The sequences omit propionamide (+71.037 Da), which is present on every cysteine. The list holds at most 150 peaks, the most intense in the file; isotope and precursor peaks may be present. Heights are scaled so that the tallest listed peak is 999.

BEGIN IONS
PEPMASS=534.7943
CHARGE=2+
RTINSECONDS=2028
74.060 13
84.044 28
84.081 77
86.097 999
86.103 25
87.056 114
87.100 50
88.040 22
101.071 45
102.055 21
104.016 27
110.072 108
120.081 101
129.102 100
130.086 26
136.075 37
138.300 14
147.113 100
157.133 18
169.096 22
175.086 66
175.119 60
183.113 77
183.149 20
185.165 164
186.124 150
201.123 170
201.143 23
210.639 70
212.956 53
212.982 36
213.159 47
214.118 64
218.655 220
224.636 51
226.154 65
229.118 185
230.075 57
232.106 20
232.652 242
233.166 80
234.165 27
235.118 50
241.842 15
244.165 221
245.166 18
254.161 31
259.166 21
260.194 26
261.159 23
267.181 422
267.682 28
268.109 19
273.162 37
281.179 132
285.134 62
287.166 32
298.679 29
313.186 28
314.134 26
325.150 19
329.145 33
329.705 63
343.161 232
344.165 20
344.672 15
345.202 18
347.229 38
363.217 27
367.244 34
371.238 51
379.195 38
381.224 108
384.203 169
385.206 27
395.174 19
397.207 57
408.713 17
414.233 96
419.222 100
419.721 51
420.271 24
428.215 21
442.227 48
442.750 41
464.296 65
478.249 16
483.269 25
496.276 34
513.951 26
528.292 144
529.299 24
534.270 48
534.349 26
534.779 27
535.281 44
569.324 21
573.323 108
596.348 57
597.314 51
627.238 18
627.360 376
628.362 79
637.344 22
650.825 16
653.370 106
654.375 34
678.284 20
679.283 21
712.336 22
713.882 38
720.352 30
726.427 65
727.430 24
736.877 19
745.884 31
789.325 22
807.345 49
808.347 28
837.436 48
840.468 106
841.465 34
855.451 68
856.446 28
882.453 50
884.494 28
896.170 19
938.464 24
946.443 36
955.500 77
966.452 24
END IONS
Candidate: LDNVVFHPK
Confidence: 0.99
Modified residues: none | Elemental formula: C50H77N13O13 | Error: -2.2 ppm | Intensity explained: 47% | Bond coverage: 8 of 8 | Protein: Acyl-CoA dehydrogenase family member 11 (ACAD11, Q0P5G8) | Precursor neutral mass: 1067.574 Da | Residues the ladder does not order: none
Interpreted peaks: imm(L/I) at 86.097 | y5+ at 627.360 | b3+ at 343.161 | y2+ at 244.165 | b2+ at 229.118 | a2+ at 201.123 | int(VFH) at 384.203 | y4+ at 528.292 | imm(N) at 87.056 | y3+ at 381.224 | imm(H) at 110.072 | y7+ at 840.468 | imm(F) at 120.081 | y1+ at 147.113 | y1-H2O+ at 129.102 | a4+ at 414.233 | y5+ isotope at 628.362 | imm(K-NH3) at 84.081 | y8+ at 955.500 | y6+ at 726.427 | y2-H2O+ at 226.154 | imm(L/I) isotope at 87.100 | b4+ at 442.227 | y7+ isotope at 841.465 | int(DNV) at 329.145 | int(NVV) at 313.186 | int(VFH) isotope at 385.206 | y1-NH3+ at 130.086 | int(VVFH) at 483.269 | y8-NH3+ at 938.464 | y4+ isotope at 529.299 | y6+ isotope at 727.430 | imm(D) at 88.040 | int(DNVV) at 428.215 | b3+ isotope at 344.165 | b3-H2O+ at 325.150 | y2+ isotope at 245.166 | y8++ at 478.249
Further peaks fit a co-eluting peptide: LPRPPPPEM(ox)PESLK, charge 3, m/z 535.29; its peaks: y2+ at 260.194 | y3+ at 347.229 | b3+ at 367.244 | b4+ at 464.296 | y5+ at 573.323 | b8+ at 884.494

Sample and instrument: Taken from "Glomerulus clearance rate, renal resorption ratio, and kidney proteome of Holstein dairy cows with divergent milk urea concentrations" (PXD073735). The analysed material came from Bos taurus. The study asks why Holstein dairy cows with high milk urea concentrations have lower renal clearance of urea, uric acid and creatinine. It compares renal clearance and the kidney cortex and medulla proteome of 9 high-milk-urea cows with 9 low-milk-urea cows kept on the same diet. Proteins were proteolysed with trypsin. The mass spectrometer was Q Exactive HF.